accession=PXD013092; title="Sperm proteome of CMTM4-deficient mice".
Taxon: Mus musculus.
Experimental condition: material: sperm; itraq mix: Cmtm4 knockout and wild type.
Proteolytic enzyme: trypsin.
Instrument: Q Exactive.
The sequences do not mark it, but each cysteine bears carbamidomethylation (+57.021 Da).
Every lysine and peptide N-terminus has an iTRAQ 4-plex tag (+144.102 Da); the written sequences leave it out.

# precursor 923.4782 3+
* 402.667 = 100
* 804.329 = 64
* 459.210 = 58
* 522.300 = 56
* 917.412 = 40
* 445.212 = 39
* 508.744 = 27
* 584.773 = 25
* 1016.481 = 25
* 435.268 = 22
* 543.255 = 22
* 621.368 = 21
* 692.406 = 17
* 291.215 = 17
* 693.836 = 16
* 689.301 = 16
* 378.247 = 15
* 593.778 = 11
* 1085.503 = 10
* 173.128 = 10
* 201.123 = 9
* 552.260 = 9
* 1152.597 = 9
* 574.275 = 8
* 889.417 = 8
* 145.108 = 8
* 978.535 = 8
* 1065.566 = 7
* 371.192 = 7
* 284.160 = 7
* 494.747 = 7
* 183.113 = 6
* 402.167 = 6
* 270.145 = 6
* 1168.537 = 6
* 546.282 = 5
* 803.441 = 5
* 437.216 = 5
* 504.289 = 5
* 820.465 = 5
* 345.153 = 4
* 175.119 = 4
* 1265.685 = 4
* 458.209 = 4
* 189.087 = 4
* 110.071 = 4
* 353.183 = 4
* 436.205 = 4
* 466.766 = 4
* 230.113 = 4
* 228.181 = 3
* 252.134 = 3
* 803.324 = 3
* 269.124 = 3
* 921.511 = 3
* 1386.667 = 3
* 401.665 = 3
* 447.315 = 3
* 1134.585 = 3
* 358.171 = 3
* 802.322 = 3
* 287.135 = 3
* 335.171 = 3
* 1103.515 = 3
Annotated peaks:
291.215,y1
378.247,y2
435.268,y3
522.300,y4
621.368,y5
692.406,y6
820.465,y7
921.511,y8
978.535,y9
1065.566,y10
1152.597,y11
1265.685,y12
437.216,b2
574.275,b3
689.301,b4
345.153,b4++
804.329,b5
402.667,b5++
917.412,b6
459.210,b6++
1016.481,b7
508.744,b7++
1103.515,b8
552.260,b8++
504.289,y4-H2O
803.441,y7-NH3
1134.585,y11-H2O
1085.503,b8-H2O
543.255,b8-H2O++
593.778,b9-H2O++
1386.667,b11-H2O
693.836,b11-H2O++
546.282,a3
889.417,a6
173.128,int(TV-CO)
183.113,int(TV-H2O)
189.087,int(ST)
201.123,int(TV)
230.113,int(TQ)
269.124,int(GTQ-H2O)
287.135,int(GTQ)
358.171,int(GTQA)
110.071,imm H
145.108,tag ion
Leading candidate: YEHDDIVSTVTVLSSGTQAVSGSK, 0.99
Elemental formula: C113[13C]6H194N30[15N]2O43; Calculated monoisotopic mass: 2767.4120 Da; Intensity explained: 83%; Backbone bonds with an ion: 19 of 23; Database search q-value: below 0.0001; Protein: Methylosome protein WDR77 (Wdr77, Q99J09); Location: 122-145; Species: Mus musculus